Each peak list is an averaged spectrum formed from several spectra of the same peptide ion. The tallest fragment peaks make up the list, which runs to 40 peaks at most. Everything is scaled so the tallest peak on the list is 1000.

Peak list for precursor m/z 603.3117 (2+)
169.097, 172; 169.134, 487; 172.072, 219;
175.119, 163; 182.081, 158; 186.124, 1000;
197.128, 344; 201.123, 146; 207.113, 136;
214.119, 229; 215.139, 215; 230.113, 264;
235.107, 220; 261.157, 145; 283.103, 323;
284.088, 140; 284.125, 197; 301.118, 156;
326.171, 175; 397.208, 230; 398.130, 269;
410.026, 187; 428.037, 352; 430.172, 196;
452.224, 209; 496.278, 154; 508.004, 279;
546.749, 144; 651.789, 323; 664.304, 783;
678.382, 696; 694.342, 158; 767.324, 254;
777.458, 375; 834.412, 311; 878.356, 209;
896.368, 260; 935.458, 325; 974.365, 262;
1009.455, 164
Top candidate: GNEQVGFDLVK
ID confidence: 0.90
Could also be: nothing close
PTMs: none; Chemical formula: C53H84N14O18; Intensity explained: 17%; Cleavages seen: 4 of 10; Order not fixed by the main ion series: G1-N2, G6-K11
Ions assigned:
678.382	y6
777.458	y7
172.072	b2
301.118	b3
283.103	b3-H2O
284.088	b3-NH3

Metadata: The material is from Escherichia coli. Fragmentation was carried out by HCD.